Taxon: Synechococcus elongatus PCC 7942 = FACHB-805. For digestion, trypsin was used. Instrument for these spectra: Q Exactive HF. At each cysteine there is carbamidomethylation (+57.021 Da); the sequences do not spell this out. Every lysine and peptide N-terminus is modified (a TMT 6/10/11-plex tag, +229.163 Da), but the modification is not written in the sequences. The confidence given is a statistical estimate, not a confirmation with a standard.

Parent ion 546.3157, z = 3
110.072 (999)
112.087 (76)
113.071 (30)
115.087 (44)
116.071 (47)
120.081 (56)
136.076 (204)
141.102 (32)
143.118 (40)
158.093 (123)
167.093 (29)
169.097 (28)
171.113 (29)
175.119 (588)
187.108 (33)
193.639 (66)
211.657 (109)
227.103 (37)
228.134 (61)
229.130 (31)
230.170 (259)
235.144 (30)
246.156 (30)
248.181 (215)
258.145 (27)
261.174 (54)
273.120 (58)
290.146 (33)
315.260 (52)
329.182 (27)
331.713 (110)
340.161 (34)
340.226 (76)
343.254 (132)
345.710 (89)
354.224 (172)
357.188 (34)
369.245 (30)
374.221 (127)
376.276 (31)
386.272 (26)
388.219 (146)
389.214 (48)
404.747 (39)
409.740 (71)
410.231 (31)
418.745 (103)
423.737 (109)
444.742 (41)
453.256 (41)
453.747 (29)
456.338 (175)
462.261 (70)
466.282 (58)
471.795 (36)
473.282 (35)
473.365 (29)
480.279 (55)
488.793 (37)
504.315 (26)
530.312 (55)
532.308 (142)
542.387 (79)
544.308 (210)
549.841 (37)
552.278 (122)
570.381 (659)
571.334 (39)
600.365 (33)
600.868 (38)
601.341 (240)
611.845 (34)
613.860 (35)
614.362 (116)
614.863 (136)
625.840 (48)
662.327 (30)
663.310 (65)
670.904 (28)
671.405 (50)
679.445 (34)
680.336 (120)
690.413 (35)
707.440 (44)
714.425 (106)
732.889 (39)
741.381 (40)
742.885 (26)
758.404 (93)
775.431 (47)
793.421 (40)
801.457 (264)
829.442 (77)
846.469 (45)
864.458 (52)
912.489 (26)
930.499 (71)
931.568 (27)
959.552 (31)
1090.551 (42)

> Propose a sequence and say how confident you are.
1. LLNHESLGAVQAR (very high)

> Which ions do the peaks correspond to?
  175.119 y1
  246.156 y2
  473.282 y4
  601.341 y6
  714.425 y7
  801.457 y8
  930.499 y9
  343.254 b1
  456.338 b2
  570.381 b3
  707.440 b4
  354.224 b4++
  418.745 b5++
  462.261 b6++
  158.093 y1-NH3
  229.130 y2-NH3
  357.188 y3-NH3
  912.489 y9-H2O
  690.413 b4-NH3
  345.710 b4-NH3++
  409.740 b5-H2O++
  410.231 b5-NH3++
  453.256 b6-H2O++
  453.747 b6-NH3++
  315.260 a1
  542.387 a3
  679.445 a4
  143.118 LG-CO internal
  171.113 LG internal
  228.134 LN internal
  258.145 SLG internal
  329.182 SLGA internal
  110.072 immonium H
  112.087 immonium R-NH3
  230.170 cleaved tag
Likely also present: RYPEAIQYVDR [z=3] - y2 290.146, y3 389.214, y4 552.278, y5 680.336, b4 775.431, y6 793.421, b5 846.469, y7 864.458, b6 959.552, y9 1090.551